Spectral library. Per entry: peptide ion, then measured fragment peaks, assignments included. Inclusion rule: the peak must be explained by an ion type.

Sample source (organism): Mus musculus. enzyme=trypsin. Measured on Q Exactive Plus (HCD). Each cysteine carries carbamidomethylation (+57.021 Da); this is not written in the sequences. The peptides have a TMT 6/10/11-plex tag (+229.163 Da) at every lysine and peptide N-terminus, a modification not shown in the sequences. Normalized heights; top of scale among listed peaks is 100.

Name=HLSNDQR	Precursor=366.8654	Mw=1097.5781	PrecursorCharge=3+
M/Z|norm. int.|label
110.071|8|imm(H)
112.087|5|imm(R-NH3)
157.108|2|y1-H2O
158.092|6|y1-NH3
175.118|22|y1
184.117|24|b1^2
202.082|4|int. SN
230.169|100|whole tag
240.659|7|b2^2
244.092|2|int. DQ
275.170|9|b3-H2O^2
284.175|10|b3^2
285.166|5|y2-H2O
286.150|16|y2-NH3
303.176|91|y2
317.108|4|int. SND
332.191|2|b4-H2O^2
339.233|44|a1
360.861|4|precursor-H2O^3
418.203|6|y3
480.310|7|b2
515.218|7|y4-NH3
532.245|11|y4
549.333|2|b3-H2O
567.344|2|b3
602.253|2|y5-NH3
619.277|21|y5
681.385|2|b4
Match probability: 99%

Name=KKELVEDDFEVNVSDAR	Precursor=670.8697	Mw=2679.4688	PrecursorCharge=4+
M/Z|norm. int.|label
102.055|21|imm(E)
112.087|9|imm(R-NH3)
120.081|58|imm(F)
158.092|9|y1-NH3
175.119|28|y1
186.123|12|int. VN-CO
214.118|8|int. VN
230.170|84|whole tag
246.155|100|y2
358.579|11|b3^3
429.296|7|b5^3
448.214|22|y4
472.314|7|b6^3
510.655|20|b7^3
537.368|13|b3^2
547.283|15|y5
548.996|81|b8^3
593.908|9|b4^2
598.018|11|b9^3
598.354|15|b9^3 M+1
641.033|18|b10^3
644.294|7|y6-NH3
661.325|42|y6
707.965|7|b6^2
760.392|20|y7
765.476|20|b7^2
822.989|61|b8^2
889.432|7|y8
896.524|13|b9^2
961.045|26|b10^2
Match probability: 99%